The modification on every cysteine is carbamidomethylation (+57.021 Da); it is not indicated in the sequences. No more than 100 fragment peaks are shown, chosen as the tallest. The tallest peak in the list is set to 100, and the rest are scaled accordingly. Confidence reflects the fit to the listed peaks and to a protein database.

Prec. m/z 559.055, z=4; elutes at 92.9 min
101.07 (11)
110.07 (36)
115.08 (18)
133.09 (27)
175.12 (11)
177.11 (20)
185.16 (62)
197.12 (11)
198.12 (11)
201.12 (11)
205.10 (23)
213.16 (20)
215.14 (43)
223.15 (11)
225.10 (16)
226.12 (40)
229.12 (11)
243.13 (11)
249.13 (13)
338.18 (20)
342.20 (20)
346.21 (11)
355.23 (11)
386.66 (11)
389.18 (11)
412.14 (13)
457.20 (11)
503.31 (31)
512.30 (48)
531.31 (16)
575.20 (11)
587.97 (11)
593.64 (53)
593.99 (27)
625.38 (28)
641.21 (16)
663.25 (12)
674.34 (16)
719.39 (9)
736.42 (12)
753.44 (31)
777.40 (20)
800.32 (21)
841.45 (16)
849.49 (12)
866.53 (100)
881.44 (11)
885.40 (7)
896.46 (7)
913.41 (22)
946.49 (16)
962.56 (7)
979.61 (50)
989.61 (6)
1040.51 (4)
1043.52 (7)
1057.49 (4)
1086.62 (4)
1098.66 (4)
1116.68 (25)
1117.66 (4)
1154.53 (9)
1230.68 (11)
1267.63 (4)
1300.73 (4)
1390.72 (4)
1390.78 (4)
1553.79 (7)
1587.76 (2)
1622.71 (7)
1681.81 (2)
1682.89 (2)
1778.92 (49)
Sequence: LVELPQYCNHILQISHLR
P(correct): 0.99
Elemental formula: C100H161N29O27S
Explained intensity: 61%
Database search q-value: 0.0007
Neutral mass: 2232.191 Da
Order taken from the database: L1-V2, P5-Q6, C8-N9, S15-L17
Interpreted peaks:
| m/z | ion |
|---|---|
| 110.07 | H immonium |
| 175.12 | y1 |
| 185.16 | a2 |
| 201.12 | int(IS) |
| 213.16 | b2 |
| 225.10 | int(SH) |
| 226.12 | int(PQ) |
| 243.13 | int(EL) |
| 338.18 | int(ISH) |
| 342.20 | b3 |
| 355.23 | int(ILQ) |
| 389.18 | int(PQY) |
| 412.14 | int(CNH) |
| 512.30 | y4 |
| 575.20 | int(YCNH) |
| 593.64 | y14+++ |
| 625.38 | y5 |
| 674.34 | y16+++ |
| 736.42 | y6-NH3 |
| 753.44 | y6 |
| 777.40 | y12++ |
| 849.49 | y7-NH3 |
| 866.53 | y7 |
| 881.44 | y14-NH3++ |
| 896.46 | b15-NH3++ |
| 946.49 | y15++ |
| 962.56 | y8-NH3 |
| 979.61 | y8 |
| 1098.66 | y9-H2O |
| 1116.68 | y9 |
| 1390.72 | y11 |
| 1553.79 | y12 |
| 1778.92 | y14 |

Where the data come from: Sample from Arabidopsis thaliana. Cleavage enzyme: trypsin. Analysis was carried out on TripleTOF 5600.